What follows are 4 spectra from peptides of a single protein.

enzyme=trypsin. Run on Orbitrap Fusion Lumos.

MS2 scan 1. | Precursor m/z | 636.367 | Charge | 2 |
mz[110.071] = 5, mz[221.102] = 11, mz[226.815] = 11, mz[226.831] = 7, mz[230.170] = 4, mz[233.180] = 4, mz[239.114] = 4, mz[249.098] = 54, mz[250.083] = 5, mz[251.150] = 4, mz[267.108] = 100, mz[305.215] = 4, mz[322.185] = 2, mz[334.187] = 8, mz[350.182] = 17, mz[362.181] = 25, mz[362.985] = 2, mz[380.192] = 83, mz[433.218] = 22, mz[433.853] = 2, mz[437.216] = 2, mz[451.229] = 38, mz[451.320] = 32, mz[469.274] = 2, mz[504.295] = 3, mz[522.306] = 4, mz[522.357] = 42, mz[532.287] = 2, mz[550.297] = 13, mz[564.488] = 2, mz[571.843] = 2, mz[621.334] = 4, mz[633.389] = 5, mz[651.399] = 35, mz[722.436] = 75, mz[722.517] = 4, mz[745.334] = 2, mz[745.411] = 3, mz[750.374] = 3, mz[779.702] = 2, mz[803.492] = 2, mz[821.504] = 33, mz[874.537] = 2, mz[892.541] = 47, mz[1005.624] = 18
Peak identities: [(267.108, "b2"), (380.192, "b3"), (722.436, "y4"), (249.098, "b2-H2O"), (892.541, "y6"), (522.357, "y2"), (451.229, "b4"), (651.399, "y3"), (821.504, "y5"), (451.320, "y1"), (362.181, "b3-H2O"), (433.218, "b4-H2O"), (1005.624, "y7"), (550.297, "b5"), (110.071, "imm H"), (633.389, "y3-H2O"), (251.150, "internal HI"), (239.114, "a2"), (522.306, "a5"), (305.215, "tag ion"), (621.334, "b6"), (750.374, "b7"), (874.537, "y6-H2O"), (803.492, "y5-H2O"), (322.185, "internal HIA"), (532.287, "b5-H2O"), (571.843, "y8(2+)")]
Leading candidate: EHIAVAEAK(tmtpro) (0.99)

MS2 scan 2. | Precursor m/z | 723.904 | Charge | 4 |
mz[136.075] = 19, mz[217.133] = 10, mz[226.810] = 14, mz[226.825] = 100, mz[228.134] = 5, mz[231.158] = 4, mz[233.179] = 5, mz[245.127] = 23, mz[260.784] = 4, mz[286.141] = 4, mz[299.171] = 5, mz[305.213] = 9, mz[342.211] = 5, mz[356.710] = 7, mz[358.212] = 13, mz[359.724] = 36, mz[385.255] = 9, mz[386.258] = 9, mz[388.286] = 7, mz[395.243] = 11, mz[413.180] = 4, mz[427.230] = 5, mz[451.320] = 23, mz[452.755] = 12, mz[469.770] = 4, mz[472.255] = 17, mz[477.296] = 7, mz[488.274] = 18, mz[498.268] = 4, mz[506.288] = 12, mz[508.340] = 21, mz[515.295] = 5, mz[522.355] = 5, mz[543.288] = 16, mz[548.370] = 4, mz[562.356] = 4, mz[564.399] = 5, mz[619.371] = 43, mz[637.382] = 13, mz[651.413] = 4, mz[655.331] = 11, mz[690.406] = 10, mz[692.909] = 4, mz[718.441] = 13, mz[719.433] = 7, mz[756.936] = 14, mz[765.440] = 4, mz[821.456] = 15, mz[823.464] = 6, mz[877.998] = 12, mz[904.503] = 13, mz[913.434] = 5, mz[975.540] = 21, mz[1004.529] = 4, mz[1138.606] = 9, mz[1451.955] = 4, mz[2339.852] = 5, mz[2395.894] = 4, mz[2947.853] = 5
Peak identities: [(619.371, "b3"), (451.320, "y1"), (975.540, "b7"), (508.340, "y2"), (136.075, "imm Y"), (488.274, "b2-H2O"), (821.456, "y9(2+)"), (756.936, "y8(2+)"), (718.441, "b4"), (637.382, "y3"), (904.503, "b6"), (506.288, "b2"), (877.998, "y10(2+)"), (690.406, "internal EGAK(tmtpro)"), (305.213, "tag ion"), (1138.606, "b8"), (823.464, "y4"), (692.909, "y6(2+)"), (286.141, "internal VAD")]
Leading candidate: (tmtpro)-SNLVADAYLEGAK(tmtpro)EWEGK(tmtpro) (0.99)

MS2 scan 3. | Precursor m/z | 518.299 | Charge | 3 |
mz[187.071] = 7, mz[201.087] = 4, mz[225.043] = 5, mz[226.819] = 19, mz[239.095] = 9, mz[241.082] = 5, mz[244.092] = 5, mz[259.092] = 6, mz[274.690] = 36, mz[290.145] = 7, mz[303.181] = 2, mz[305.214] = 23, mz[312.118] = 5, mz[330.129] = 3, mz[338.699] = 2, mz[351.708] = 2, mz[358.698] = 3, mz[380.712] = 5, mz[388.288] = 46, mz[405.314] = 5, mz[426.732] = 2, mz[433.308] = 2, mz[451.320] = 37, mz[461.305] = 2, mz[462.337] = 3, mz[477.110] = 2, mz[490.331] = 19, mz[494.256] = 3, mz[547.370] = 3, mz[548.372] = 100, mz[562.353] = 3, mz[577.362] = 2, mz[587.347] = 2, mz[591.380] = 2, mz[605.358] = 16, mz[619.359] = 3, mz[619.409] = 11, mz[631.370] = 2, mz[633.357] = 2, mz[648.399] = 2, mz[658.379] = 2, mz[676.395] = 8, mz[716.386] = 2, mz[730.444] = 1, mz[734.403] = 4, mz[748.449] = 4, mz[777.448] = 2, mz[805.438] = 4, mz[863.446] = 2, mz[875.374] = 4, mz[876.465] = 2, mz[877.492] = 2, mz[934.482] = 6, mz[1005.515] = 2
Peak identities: [(548.372, "y2"), (451.320, "y1"), (274.690, "y2(2+)"), (305.214, "tag ion"), (490.331, "internal GK(tmtpro)"), (605.358, "internal DGK(tmtpro)"), (619.409, "y3"), (676.395, "b4"), (187.071, "b2"), (259.092, "internal EE"), (934.482, "b6"), (312.118, "internal EEA-H2O"), (241.082, "internal EE-H2O"), (244.092, "b3"), (201.087, "internal EA"), (805.438, "b5"), (734.403, "internal DGK(tmtpro)E"), (748.449, "y4"), (330.129, "internal EEA"), (562.353, "internal K(tmtpro)E"), (462.337, "internal GK(tmtpro)-CO"), (494.256, "b7-H2O(2+)"), (648.399, "a4"), (1005.515, "b7"), (338.699, "b4(2+)"), (433.308, "y1-H2O"), (877.492, "y5"), (658.379, "b4-H2O"), (730.444, "y4-H2O")]
Leading candidate: ADGK(tmtpro)EEAPK(tmtpro) (0.99)

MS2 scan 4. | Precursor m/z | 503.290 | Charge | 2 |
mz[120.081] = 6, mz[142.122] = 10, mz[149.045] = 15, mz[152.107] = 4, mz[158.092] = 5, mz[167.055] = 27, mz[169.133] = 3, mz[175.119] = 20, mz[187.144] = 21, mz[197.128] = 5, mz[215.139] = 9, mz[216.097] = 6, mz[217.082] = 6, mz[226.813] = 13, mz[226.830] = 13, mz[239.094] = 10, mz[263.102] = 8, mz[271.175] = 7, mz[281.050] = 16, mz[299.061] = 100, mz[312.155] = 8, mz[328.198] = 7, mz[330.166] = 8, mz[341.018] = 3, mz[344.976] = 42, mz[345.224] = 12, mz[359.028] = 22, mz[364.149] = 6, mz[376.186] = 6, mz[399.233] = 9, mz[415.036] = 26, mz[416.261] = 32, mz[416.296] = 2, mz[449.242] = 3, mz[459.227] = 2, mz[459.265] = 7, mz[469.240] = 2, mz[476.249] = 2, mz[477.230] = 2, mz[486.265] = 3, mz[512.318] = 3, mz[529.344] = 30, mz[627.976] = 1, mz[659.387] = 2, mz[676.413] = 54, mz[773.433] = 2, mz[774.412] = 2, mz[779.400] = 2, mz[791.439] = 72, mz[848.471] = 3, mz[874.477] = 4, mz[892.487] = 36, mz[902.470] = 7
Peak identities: [(791.439, "y7"), (676.413, "y6"), (892.487, "y8"), (416.261, "y4"), (529.344, "y5"), (187.144, "a2"), (175.119, "y1"), (345.224, "y3"), (215.139, "b2"), (399.233, "y4-NH3"), (263.102, "internal DF"), (330.166, "b3"), (312.155, "b3-H2O"), (328.198, "y3-NH3"), (271.175, "y2-NH3"), (364.149, "internal TDF"), (120.081, "imm F"), (376.186, "internal DFL"), (217.082, "internal TD"), (197.128, "b2-H2O"), (158.092, "y1-NH3"), (874.477, "y8-H2O"), (449.242, "a4"), (512.318, "y5-NH3"), (773.433, "y7-H2O"), (774.412, "y7-NH3"), (477.230, "b4"), (459.227, "b4-H2O"), (659.387, "y6-NH3")]
Leading candidate: LTDFLAGIR (0.99)

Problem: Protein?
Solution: Small ribosomal subunit protein uS2 (rpsB, Q6MGY6).

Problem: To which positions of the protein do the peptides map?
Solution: LTDFLAGIR (144-152), EHIAVAEAK (169-177), SNLVADAYLEGAKEWEGK (214-231), ADGKEEAPK (248-256).

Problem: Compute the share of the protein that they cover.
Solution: The coverage comes to 45 of 313 residues, or 14%.